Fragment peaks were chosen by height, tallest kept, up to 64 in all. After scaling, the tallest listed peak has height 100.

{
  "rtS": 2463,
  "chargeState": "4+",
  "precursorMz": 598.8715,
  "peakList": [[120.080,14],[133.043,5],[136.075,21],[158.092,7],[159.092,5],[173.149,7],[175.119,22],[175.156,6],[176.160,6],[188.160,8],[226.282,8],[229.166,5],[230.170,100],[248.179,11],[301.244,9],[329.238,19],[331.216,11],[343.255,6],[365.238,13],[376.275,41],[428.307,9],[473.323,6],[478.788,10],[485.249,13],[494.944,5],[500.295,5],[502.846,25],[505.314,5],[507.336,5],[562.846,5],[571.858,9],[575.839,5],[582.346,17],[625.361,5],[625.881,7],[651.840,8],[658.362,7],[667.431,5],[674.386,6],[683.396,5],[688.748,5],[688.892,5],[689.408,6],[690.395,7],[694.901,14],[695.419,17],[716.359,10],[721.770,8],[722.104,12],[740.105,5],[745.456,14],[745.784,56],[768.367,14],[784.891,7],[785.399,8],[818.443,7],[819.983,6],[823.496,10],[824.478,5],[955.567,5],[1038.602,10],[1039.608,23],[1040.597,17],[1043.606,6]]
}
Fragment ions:
376.28: y_1
502.85: y_5^2+
625.88: y_7^2+
690.40: y_8^2+
688.75: y_12^3+
329.24: b_1
428.31: b_2
507.34: b_5^2+
571.86: b_6^2+
694.90: b_8^2+
301.24: a_1
230.17: cleaved tag
ID: [+229.1629]-VVVK[+229.1629]EEMDASIK[+229.1629]K[+229.1629] - 0.99
Mass error: -0.6 ppm; Matched intensity: 33%; Cleavages seen: 6 of 12; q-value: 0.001; Protein: Spermatogenesis-associated serine-rich protein 2 (SPATS2, Q86XZ4); Protein positions: 257-269; Organism: Homo sapiens; Neutral mass: 2391.457 Da

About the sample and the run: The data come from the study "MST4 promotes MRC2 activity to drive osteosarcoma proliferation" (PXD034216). In terms of species, the sample is from Homo sapiens. Proteolytic enzyme: trypsin. Fragmentation by HCD; spectra measured on Orbitrap Fusion.